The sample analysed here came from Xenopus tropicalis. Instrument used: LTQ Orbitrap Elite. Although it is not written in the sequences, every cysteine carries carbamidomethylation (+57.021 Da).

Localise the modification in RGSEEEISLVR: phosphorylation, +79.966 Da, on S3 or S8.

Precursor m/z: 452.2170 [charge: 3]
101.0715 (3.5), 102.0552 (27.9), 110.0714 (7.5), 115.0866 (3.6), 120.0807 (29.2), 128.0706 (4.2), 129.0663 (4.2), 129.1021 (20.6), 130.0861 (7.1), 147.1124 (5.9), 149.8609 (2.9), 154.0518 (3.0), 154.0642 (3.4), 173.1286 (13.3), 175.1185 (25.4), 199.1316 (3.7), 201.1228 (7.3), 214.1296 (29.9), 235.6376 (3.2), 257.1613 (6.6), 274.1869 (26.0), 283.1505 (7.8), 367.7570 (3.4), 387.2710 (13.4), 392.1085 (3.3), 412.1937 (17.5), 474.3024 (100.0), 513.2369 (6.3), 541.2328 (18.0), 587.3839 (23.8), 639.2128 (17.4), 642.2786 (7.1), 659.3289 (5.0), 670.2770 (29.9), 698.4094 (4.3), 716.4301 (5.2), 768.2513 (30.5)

On the basis of y4 at 474.3024, y5 at 587.3839 and b6 at 768.2513, the site that fits is S3, not S8. Site: S3. Peptide: RGS(ph)EEEISLVR.

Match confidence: near certain
Fragment matches:
102.0552 → imm. E
173.1286 → int. IS-CO
175.1185 → y1
201.1228 → int. IS
214.1296 → b2
257.1613 → y2-NH3
274.1869 → y2
283.1505 → b3-H3PO4
387.2710 → y3
412.1937 → b4-H3PO4
474.3024 → y4
541.2328 → b9(2+)
587.3839 → y5
639.2128 → b5
670.2770 → b6-H3PO4
716.4301 → y6
768.2513 → b6